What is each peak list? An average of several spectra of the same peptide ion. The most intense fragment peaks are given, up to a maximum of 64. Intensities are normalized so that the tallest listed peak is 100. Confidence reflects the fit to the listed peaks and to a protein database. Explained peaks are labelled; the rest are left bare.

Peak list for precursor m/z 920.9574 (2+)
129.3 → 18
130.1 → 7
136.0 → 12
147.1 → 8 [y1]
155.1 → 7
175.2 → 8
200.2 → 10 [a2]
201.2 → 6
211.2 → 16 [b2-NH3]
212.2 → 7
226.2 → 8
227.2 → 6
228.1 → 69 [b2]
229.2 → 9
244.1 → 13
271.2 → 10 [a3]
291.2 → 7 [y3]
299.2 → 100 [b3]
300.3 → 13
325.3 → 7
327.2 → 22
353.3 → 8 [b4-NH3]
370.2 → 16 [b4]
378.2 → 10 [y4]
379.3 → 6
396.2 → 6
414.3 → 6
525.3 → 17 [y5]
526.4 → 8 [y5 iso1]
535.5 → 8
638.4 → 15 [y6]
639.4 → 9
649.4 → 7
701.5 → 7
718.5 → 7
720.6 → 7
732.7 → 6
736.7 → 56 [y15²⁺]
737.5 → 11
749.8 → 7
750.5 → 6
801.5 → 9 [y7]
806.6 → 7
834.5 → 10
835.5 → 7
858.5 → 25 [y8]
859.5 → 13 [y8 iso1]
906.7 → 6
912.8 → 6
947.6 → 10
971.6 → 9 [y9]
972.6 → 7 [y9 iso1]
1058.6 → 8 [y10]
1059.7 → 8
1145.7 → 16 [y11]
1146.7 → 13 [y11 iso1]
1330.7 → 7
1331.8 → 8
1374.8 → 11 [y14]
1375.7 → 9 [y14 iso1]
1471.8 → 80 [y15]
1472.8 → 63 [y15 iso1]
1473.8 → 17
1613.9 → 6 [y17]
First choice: VQAAPGGDSSLGYLFSGSK, 0.99
Modified residues: none | Formula: C81H125N21O28 | Share of listed intensity explained: 66%

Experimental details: Sampled organism(s): Zea mays. Fragmentation was done with HCD. Low-resolution MS/MS; allow 0.5 m/z on fragment masses.